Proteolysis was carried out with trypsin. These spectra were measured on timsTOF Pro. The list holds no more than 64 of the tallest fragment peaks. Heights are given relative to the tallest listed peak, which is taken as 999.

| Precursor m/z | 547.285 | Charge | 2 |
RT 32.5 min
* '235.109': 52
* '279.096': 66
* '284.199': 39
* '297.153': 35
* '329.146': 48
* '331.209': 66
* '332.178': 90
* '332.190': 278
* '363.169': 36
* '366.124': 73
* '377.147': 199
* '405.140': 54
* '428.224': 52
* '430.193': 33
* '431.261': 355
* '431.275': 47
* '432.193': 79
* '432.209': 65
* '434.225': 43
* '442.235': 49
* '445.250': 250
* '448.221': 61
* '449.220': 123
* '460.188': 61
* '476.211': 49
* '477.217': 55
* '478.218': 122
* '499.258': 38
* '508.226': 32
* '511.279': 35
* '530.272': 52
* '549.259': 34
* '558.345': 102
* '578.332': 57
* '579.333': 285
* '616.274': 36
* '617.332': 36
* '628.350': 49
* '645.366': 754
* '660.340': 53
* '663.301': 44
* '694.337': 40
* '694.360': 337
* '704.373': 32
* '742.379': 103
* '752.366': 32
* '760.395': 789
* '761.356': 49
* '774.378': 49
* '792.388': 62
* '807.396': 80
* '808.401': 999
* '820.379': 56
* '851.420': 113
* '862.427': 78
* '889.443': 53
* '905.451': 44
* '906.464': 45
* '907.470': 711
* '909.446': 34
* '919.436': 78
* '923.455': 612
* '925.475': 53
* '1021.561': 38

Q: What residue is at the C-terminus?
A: Arginine, written R.

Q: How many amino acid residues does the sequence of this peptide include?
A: The peptide has 10 residues.

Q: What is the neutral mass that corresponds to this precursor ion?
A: The calculation (m/z − 1.00728) × 2 returns 1092.555 Da.

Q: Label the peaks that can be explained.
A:
ion	m/z
y3+	331.209
y4+	445.250
y6+	645.366
y7+	760.395
y8+	923.455
b8+	862.427
y4-NH3+	428.224
y7-H2O+	742.379
y8-H2O+	905.451
int. DSLN	430.193

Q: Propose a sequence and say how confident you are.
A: GIYDSLNVGR (prob. 99%)
Probable co-eluting peptide: ALVNDFVGQK (2+, m/z 545.80): y3+ 332.190, y4+ 431.261, y5+ 578.332, y7+ 807.396, y8+ 906.464